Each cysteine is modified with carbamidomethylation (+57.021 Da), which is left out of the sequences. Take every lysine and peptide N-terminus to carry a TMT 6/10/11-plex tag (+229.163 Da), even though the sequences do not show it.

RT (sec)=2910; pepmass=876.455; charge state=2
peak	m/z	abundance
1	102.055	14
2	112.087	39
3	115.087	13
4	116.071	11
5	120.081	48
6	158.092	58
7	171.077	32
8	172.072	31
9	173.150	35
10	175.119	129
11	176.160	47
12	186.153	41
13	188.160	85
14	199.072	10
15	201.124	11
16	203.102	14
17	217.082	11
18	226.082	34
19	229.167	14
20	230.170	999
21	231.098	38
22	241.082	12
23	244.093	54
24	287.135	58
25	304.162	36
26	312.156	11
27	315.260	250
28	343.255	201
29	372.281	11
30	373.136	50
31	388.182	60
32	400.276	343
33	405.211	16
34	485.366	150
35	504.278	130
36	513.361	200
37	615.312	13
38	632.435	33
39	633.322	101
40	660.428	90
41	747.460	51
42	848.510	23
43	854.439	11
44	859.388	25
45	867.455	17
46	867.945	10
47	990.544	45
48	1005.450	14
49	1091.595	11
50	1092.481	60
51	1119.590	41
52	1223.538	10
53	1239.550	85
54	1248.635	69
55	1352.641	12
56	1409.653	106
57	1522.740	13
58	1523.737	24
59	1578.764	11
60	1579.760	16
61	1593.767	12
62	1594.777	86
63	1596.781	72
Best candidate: unknown
Measured neutral mass: 1750.895 Da

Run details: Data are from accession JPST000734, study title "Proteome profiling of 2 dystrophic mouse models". Taxon: Mus musculus. Sample conditions: strain: C57BL/6 background; material: tibialis anterior muscle; health: mixed: healthy and Duchenne muscular dystrophy models; time: 80 weeks of age; multiplexed genotypes: wild type, mdx, mdx52 (3 mice each); fraction: IEF fraction 34. Protease for the digest: trypsin. Which instrument and fragmentation? Q Exactive and HCD.